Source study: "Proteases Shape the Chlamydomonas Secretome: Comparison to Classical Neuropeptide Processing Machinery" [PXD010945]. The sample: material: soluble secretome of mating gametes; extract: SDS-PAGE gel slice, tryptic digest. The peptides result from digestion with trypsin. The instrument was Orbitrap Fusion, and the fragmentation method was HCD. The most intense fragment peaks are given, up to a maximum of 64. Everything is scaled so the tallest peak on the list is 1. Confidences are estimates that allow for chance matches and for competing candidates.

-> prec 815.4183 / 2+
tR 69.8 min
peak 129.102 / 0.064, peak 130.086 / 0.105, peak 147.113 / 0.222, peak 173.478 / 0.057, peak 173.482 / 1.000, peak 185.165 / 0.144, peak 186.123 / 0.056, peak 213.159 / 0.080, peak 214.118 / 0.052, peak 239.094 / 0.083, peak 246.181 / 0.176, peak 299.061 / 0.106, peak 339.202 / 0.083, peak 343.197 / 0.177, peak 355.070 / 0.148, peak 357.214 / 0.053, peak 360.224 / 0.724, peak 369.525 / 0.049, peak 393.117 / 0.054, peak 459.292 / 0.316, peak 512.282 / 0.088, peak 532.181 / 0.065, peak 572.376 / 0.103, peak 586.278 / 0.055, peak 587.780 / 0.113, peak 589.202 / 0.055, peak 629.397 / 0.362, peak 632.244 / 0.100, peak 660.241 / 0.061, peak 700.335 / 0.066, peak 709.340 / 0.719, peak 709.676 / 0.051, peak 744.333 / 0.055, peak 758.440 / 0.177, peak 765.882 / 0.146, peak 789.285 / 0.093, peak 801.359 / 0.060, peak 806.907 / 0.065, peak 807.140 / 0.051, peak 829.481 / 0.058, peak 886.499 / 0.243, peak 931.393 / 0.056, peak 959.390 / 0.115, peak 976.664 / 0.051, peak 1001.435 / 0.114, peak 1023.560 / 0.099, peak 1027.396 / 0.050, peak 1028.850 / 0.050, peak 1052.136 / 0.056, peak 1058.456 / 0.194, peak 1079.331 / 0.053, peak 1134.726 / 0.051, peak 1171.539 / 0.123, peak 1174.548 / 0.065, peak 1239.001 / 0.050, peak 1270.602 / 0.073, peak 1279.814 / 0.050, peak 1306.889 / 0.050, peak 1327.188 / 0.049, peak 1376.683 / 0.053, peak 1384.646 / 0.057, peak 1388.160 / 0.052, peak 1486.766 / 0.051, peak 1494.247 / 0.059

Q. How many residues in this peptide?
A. 16 amino acid residues.

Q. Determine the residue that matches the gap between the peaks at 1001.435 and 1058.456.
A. A gap of 57.021 fits glycine (G), residue mass 57.021.

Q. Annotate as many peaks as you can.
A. y1 +K (147.113), y2 +V (246.181), y3 +N (360.224), y4 +V (459.292), y5 +L (572.376), y6 +G (629.397), y7 +E (758.440), y8 +A (829.481), y9 +G (886.499), y10 +H (1023.560), y10++ (512.282), y11 +C(triox) (1174.548), y11++ (587.780), y14++ +GSV (709.340), y15++ +I (765.882), b2 +VI (213.159), b4 +GS (357.214), b7 +VC(triox)H (744.333), b8 +G (801.359), b10 +AE (1001.435), b11 +G (1058.456), b12 +L (1171.539), b12++ (586.278), b13 +V (1270.602), b14 +N (1384.646), y1-H2O (129.102), y1-NH3 (130.086), y3-NH3 (343.197), y14-H2O++ (700.335), b4-H2O (339.202), a2 (185.165), parent-NH3++ (806.907), internal-VN-CO (186.123), internal-VN (214.118)

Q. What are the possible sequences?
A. VIGSVC(triox)HGAEGLVNVK
P(correct): 90%

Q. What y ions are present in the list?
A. y1, y2, y3, y4, y5, y6, y7, y8, y9, y10, y11, y14 and y15.

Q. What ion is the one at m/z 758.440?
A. What appears at m/z 758.440 is y7, namely the last 7 residues (EGLVNVK), charge 1+.